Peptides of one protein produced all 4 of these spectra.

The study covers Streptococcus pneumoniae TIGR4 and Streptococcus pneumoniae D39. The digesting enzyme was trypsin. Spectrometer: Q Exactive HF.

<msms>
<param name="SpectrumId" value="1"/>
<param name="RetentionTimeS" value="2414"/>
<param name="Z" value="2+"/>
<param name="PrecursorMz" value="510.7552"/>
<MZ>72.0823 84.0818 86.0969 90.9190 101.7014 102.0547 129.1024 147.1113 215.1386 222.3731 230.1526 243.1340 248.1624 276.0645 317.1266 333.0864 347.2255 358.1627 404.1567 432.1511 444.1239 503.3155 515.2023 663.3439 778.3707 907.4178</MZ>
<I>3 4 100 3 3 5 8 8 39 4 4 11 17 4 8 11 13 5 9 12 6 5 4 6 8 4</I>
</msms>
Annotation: 147.11 is y1; 248.16 is y2; 347.23 is y3; 503.32 is y5; 663.34 is y6; 778.37 is y7; 907.42 is y8; 243.13 is b2; 358.16 is b3; 129.10 is y1-H2O; 230.15 is y2-H2O; 215.14 is a2; 276.06 is int(DC[Carbamidomethyl]); 317.13 is int(C[Carbamidomethyl]GV); 333.09 is int(DC[Carbamidomethyl]G); 432.15 is int(DC[Carbamidomethyl]GV); 72.08 is Imm-V; 86.10 is Imm-L/I; 102.05 is Imm-E
Top hit: IEDC[Carbamidomethyl]GVVTK (99%)

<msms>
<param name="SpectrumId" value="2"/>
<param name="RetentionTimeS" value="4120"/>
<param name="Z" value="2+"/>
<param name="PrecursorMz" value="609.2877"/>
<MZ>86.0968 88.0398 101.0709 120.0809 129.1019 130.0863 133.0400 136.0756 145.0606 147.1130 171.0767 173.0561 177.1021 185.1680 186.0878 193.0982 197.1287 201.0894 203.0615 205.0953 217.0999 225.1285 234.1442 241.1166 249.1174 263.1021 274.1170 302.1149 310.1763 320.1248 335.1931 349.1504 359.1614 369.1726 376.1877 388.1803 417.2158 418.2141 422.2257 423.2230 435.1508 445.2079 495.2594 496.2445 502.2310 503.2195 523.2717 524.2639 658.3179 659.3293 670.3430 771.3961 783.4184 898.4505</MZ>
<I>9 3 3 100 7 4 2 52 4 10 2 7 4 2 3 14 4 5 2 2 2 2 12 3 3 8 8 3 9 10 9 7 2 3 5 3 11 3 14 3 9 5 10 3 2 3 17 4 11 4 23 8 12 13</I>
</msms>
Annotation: 147.11 is y1; 234.14 is y2; 335.19 is y3; 422.23 is y4; 523.27 is y5; 670.34 is y6; 783.42 is y7; 898.45 is y8; 173.06 is b2; 320.12 is b3; 435.15 is b4; 129.10 is y1-H2O; 130.09 is y1-NH3; 302.11 is b3-H2O; 88.04 is a1; 145.06 is a2; 177.10 is int(GF-CO); 205.10 is int(GF); 263.10 is int(FD); 376.19 is int(FDL); 86.10 is Imm-L/I; 120.08 is Imm-F
Top hit: DGFDLFTSTSK (99%)

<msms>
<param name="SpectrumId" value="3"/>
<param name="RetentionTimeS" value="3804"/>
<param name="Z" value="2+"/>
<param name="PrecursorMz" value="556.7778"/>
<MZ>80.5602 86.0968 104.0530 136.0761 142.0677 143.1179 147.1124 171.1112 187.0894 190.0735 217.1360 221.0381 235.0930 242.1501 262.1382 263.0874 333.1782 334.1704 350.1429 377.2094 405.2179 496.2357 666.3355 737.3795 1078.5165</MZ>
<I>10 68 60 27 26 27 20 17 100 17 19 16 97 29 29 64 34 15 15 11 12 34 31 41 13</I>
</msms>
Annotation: 147.11 is y1; 262.14 is y2; 333.18 is y3; 496.24 is y4; 666.34 is y6; 737.38 is y7; 263.09 is b2; 235.09 is a2; 143.12 is int(GL-CO); 171.11 is int(GL); 242.15 is int(IAG); 86.10 is Imm-L/I; 104.05 is Imm-M; 136.08 is Imm-Y
Top hit: MMIAGLYADK (99%)

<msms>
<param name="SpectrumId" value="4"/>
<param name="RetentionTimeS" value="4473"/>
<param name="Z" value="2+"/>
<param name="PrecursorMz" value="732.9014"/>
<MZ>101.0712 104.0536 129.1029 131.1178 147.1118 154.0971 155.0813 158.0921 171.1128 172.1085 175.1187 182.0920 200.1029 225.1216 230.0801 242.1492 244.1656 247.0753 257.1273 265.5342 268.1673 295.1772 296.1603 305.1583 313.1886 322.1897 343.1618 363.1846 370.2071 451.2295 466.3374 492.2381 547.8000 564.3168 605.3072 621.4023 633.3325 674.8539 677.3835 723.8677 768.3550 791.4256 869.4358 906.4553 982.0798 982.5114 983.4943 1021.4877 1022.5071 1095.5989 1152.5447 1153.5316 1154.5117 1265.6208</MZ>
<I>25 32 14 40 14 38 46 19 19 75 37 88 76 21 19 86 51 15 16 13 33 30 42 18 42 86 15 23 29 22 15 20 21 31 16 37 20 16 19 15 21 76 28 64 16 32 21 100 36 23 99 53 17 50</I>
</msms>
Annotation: 147.11 is y1; 363.18 is y3; 492.24 is y4; 605.31 is y5; 869.44 is y7; 982.51 is y8; 1095.60 is y9; 242.15 is b2; 370.21 is b3; 129.10 is y1-H2O; 225.12 is b2-NH3; 101.07 is Imm-Q
Top hit: LQQILTYLESEK (99%)
Further peaks fit a co-eluting peptide: QAIMDDNLLEFR/2 at m/z 732.86, with 175.12 is y1; 200.10 is b2; 313.19 is b3; 451.23 is y3; 1021.49 is y8; 1265.62 is y10

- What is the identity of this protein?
  Proline dipeptidase PepQ (pepQ, A0A0H2ZNZ1, Streptococcus pneumoniae).

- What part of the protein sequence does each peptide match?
  LQQILTYLESEK (4-15), MMIAGLYADK (143-152), IEDCGVVTK (335-343), DGFDLFTSTSK (344-354).

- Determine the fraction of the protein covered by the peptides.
  The covered part amounts to 42 of 360 residues (12%).